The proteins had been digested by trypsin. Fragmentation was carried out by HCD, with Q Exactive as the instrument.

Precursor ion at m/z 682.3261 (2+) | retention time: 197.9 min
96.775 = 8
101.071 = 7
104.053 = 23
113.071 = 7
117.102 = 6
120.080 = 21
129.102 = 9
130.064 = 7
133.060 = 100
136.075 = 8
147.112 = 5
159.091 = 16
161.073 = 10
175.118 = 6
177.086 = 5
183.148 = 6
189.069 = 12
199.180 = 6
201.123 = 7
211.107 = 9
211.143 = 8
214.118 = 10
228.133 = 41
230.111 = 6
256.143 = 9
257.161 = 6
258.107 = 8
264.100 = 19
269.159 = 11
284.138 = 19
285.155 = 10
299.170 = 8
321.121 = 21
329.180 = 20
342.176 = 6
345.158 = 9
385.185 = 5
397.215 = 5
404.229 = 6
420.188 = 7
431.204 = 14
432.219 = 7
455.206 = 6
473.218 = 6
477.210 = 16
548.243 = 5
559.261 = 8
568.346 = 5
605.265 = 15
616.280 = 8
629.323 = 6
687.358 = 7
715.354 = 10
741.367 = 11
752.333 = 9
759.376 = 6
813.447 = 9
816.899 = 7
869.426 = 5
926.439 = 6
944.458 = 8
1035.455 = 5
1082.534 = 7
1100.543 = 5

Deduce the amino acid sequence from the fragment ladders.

With a charge of 2+, the precursor at m/z 682.3261 amounts to 1362.638 Da as a neutral molecule.

y series read C-terminus first; origin at water plus a proton (19.018):
y1 133.060: +114.042 = N
y2 264.100: +131.040 = M
y3 321.121: +57.021 = G
y4 420.188: +99.067 = V
y5 477.210: +57.022 = G
y6 548.243: +71.033 = A
y7 605.265: +57.022 = G
y8 752.333: +147.068 = F
y10 1035.455: +283.122 = a gap consistent with P + W
Remainder from the last y ion to MH+: 328.19 = a gap, not read here

Starting from a proton (1.007), the b series reads from the N-terminus:
b2 228.133: +227.126 = a gap consistent with A + R, or L/I + N, or Q + V
b3 329.180: +101.047 = T
b 759.376: +430.196 = a gap, not read here
b 944.458: +185.082 = a gap consistent with A + N, or G + Q
b 1100.543: +156.085 = a gap consistent with R, or G + V
Subtract the last b ion from the whole peptide (MH+, less water): 245.09 = a gap consistent with M + N

From these steps alone: <227.126>T<283.122>FGAGVGMN.

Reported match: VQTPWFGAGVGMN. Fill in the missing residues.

The gap of 227.126 is VQ, calculated 227.127.
The gap of 283.122 is PW, calculated 283.132.
Whole peptide: calculated 1362.639 Da, measured 1362.638.

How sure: very strong
Peak assignments: {"101.07": "imm(Q)", "104.05": "imm(M)", "120.08": "imm(F)", "133.06": "y1", "159.09": "imm(W)", "161.07": "int. GM-CO", "189.07": "int. GM", "211.11": "b2-NH3", "214.12": "int. GVG", "228.13": "b2", "230.11": "int. QT", "256.14": "int. PW-CO", "264.10": "y2", "284.14": "int. PW", "285.16": "int. GAGV", "321.12": "y3", "329.18": "b3", "345.16": "int. GVGM", "385.19": "int. TPW", "420.19": "y4", "431.20": "int. PWF", "477.21": "y5", "548.24": "y6", "559.26": "int. PWFGA", "605.27": "y7", "616.28": "int. PWFGAG", "741.37": "b6-H2O", "752.33": "y8", "759.38": "b6", "869.43": "b8-H2O", "926.44": "b9-H2O", "944.46": "b9", "1035.46": "y10", "1082.53": "b11-H2O", "1100.54": "b11"}